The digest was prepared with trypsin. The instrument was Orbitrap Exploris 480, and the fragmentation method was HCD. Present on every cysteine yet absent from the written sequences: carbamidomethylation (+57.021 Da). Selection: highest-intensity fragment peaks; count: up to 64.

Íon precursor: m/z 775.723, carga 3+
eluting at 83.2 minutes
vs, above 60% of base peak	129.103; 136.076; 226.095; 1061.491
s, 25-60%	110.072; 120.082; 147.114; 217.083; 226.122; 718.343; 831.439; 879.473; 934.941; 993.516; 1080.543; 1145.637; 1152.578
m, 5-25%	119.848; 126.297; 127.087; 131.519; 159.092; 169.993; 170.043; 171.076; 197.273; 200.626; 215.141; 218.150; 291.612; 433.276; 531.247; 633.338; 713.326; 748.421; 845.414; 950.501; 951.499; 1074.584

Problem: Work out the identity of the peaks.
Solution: 129.103 [y1-H2O]; 147.114 [y1]; 217.083 [b2]; 218.150 [y2]; 433.276 [y4]; 531.247 [b9 2+]; 718.343 [b6]; 748.421 [y7]; 831.439 [b7]; 879.473 [y8]; 993.516 [y9]; 1061.491 [b9]; 1080.543 [y10]

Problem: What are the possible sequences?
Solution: SELKMEIDDLASNMESVSKAK (prob. 0.99)

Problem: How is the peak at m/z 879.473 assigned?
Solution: The signal at m/z 879.473 corresponds to y8, namely the last 8 residues (MESVSKAK), charge 1+.

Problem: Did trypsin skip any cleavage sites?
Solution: Missed after K4 and K19; count 2.

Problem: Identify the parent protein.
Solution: Myosin heavy chain 13 (LOC100555977, A0A803SPP2, Anolis carolinensis), residues 1224 to 1244 (other genes whose proteins hold it: 2).